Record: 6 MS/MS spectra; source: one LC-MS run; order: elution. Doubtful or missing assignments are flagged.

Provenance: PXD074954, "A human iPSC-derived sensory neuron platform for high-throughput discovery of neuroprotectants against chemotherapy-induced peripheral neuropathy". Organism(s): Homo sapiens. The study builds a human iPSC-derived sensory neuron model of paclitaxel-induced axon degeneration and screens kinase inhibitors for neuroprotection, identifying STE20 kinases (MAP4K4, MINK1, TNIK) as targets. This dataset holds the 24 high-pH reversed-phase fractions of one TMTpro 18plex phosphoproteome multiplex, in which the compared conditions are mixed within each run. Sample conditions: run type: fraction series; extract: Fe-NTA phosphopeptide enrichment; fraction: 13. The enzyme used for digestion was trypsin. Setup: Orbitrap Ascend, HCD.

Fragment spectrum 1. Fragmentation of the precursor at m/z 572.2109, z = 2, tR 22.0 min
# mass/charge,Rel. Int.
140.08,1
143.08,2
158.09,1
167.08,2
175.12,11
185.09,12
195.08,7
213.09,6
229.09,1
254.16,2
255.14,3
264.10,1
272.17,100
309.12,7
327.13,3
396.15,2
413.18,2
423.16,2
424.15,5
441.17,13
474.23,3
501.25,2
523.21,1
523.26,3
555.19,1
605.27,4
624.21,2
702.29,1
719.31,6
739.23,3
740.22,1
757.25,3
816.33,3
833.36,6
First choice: [Acetyl]-S[Phospho]TNNMSDPR
Estimated confidence: moderate, 75%
Next best: [Acetyl]-ST[Phospho]NNMSDPR [very low, 25%]
Observed mass: 1142.407 Da
Peaks accounted for (first sequence):
272.17 y2
441.17 b4-H3PO4
175.12 y1
833.36 y7
213.09 b2-H3PO4
719.31 y6
605.27 y5
327.13 b3-H3PO4
255.14 y2-NH3
816.33 y7-NH3
474.23 y4
254.16 y2-H2O
229.09 internal NN
158.09 y1-NH3
702.29 y6-NH3

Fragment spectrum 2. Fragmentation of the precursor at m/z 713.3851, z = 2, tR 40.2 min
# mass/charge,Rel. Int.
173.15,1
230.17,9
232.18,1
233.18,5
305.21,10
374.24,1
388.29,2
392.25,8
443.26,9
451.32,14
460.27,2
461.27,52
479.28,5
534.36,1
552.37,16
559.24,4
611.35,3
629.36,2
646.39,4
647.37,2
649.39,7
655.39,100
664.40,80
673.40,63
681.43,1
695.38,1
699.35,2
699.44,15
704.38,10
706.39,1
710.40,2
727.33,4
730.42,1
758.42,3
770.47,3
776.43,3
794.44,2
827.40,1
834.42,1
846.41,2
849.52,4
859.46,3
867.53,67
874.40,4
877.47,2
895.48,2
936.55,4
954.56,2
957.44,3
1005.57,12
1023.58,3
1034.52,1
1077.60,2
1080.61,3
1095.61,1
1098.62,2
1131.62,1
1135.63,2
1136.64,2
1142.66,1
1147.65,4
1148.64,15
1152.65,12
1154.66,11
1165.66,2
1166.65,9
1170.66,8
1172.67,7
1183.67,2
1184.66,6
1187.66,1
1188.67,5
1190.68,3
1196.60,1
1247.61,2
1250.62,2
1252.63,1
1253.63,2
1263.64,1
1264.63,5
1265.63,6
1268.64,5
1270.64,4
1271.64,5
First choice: [TMTpro]-SS[Phospho]PAFTK[TMTpro]
Estimated confidence: very high, 99%
Modified residues: a TMTpro tag on the N-terminus, phosphorylation on S2 and a TMTpro tag on K7 | Chemical formula: C49[13C]14H103N10[15N]4O20P | Observed mass: 1424.756 Da
Peaks accounted for:
664.40 parent-H3PO4^2
867.53 y5
461.27 b2-H3PO4
552.37 y2
699.44 y3
451.32 y1
704.38 parent-H2O^2
305.21 cleaved tag
392.25 b1
874.40 b5
849.52 y5-H2O
936.55 y6-H3PO4
727.33 b4
559.24 b2
770.47 y4
776.43 b5-H3PO4
957.44 b6-H2O
877.47 b6-H3PO4
846.41 a5
629.36 b4-H3PO4
1034.52 y6
534.36 y2-H2O
681.43 y3-H2O

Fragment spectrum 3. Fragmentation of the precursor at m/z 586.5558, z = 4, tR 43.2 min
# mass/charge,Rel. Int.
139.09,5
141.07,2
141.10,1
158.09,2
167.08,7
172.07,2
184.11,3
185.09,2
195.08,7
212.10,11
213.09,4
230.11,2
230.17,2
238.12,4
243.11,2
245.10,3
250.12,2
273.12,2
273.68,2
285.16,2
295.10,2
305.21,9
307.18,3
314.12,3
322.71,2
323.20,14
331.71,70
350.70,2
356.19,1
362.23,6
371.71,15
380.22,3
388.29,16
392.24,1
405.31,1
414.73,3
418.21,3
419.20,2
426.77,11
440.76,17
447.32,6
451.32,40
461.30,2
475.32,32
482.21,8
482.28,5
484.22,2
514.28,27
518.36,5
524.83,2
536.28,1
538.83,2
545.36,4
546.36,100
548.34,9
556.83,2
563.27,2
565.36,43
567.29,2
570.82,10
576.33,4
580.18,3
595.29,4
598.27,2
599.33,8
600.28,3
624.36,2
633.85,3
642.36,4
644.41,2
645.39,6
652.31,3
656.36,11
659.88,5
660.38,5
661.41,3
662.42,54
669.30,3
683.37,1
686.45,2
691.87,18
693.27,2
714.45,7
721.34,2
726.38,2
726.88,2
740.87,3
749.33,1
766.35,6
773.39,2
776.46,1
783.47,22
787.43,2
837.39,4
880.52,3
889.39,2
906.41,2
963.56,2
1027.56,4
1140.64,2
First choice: [TMTpro]-GIAPAS[Phospho]PM[Oxidation]LGNASNPNK[TMTpro]
Estimated confidence: very high, 99%
Modified residues: a TMTpro tag on the N-terminus, phosphorylation on S6, oxidation on M8 and a TMTpro tag on K17 | Chemical formula: C85[13C]14H166N23[15N]4O33PS | Observed mass: 2342.194 Da
Peaks accounted for:
546.36 b3
331.71 y3^2
662.42 y3
565.36 y2
451.32 y1
475.32 b2
783.47 b6-H3PO4
323.20 y3-NH3^2
212.10 internal NP
305.21 cleaved tag
548.34 y2-NH3
714.45 b5
362.23 b1
645.39 y3-NH3
447.32 a2
518.36 a3
1027.56 b8-H3PO4
580.18 internal PAS[Phospho]PM[Oxidation]
184.11 internal NP-CO
880.52 b7-H3PO4
380.22 y4-NH3^2
245.10 internal PM[Oxidation]
600.28 internal PM[Oxidation]LGNA
243.11 internal GNA
644.41 y3-H2O
172.07 internal GN
285.16 internal LGN
686.45 a5
693.27 internal PAS[Phospho]PM[Oxidation]L
1140.64 b9-H3PO4
273.12 internal NAS
776.46 y4
356.19 internal LGNA

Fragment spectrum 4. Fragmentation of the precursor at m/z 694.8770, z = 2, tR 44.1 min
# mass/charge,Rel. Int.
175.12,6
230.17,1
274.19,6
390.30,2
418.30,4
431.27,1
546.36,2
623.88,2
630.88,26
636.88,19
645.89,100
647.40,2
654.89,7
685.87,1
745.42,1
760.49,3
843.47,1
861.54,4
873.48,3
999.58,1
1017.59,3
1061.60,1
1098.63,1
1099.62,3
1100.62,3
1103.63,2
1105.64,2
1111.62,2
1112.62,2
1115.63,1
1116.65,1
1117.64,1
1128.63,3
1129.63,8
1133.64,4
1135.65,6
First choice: [TMTpro]-IQTLTSS[Phospho]VR
Estimated confidence: moderate, 65%
Next best: [TMTpro]-IQTLTS[Phospho]SVR [very low, 35%]
Observed mass: 1387.739 Da
Peaks accounted for (first sequence):
645.89 parent-H3PO4^2
274.19 y2
175.12 y1
418.30 b1
861.54 b5
1017.59 b7-H3PO4
760.49 b4
873.48 y8-H3PO4
647.40 b3
546.36 b2
390.30 a1
1116.65 b8-H3PO4
685.87 parent-H2O^2
745.42 y7-H3PO4

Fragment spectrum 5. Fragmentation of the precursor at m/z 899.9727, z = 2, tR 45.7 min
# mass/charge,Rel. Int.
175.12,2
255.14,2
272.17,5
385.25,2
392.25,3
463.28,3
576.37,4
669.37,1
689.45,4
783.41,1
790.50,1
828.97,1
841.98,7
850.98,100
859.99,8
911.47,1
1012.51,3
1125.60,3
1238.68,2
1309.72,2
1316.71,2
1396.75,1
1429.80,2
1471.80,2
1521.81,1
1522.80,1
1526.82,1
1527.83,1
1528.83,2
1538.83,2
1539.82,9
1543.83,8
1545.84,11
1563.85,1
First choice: [TMTpro]-SALLTQNGTGS[Phospho]LPR
Estimated confidence: moderate, 65%
Next best: [TMTpro]-SALLTQNGT[Phospho]GSLPR [very low, 35%]
Observed mass: 1797.931 Da
Peaks accounted for (first sequence):
850.98 parent-H3PO4^2
272.17 y2
576.37 b3
689.45 b4
1012.51 y10-H3PO4
392.25 b1
463.28 b2
1125.60 y11-H3PO4
1309.72 y13-H3PO4
385.25 y3
175.12 y1
1429.80 b12-H3PO4
1238.68 y12-H3PO4
255.14 y2-NH3
1316.71 b11-H3PO4
911.47 y9-H3PO4
669.37 y7-H3PO4
790.50 b5
783.41 y8-H3PO4

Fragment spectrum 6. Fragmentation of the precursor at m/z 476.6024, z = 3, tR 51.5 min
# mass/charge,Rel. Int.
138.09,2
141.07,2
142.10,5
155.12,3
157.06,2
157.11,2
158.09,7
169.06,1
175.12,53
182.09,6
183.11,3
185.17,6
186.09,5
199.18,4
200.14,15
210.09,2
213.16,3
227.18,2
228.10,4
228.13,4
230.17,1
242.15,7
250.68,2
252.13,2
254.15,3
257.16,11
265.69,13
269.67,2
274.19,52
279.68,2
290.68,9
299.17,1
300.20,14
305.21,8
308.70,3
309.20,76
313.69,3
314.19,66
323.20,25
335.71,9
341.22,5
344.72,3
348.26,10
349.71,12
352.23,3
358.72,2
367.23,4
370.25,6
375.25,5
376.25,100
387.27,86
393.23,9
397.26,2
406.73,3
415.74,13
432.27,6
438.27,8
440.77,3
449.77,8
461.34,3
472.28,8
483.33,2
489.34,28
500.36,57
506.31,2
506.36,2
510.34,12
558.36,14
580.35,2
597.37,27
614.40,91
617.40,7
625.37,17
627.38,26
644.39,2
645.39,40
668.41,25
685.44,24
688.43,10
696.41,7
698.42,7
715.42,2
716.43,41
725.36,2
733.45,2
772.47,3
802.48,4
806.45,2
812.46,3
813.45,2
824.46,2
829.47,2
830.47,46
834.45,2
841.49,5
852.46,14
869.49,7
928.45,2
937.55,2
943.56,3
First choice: [TMTpro]-AIS[Phospho]SANLLVR
Estimated confidence: very high, 98%
Modified residues: a TMTpro tag on the N-terminus and phosphorylation on S3 | Chemical formula: C53[13C]7H108N15[15N]2O20P | Observed mass: 1426.785 Da
Peaks accounted for:
376.25 b1
614.40 y5
387.27 y3
500.36 y4
175.12 y1
274.19 y2
830.47 b6-H3PO4
716.43 b5-H3PO4
645.39 b4-H3PO4
489.34 b2
597.37 y5-NH3
668.41 y6-NH3
685.44 y6
200.14 internal NL-CO
558.36 b3-H3PO4
257.16 y2-NH3
348.26 a1
305.21 cleaved tag
158.09 y1-NH3
185.17 internal LV-CO
370.25 y3-NH3
186.09 internal AN
841.49 y8-H3PO4
341.22 internal NLL
228.13 internal NL
199.18 internal LL-CO
943.56 b7-H3PO4
772.47 y7
461.34 a2
213.16 internal LV
227.18 internal LL
928.45 b6
725.36 b4-H2O
157.11 y1-H2O
250.68 y4^2
483.33 y4-NH3
299.17 internal ANL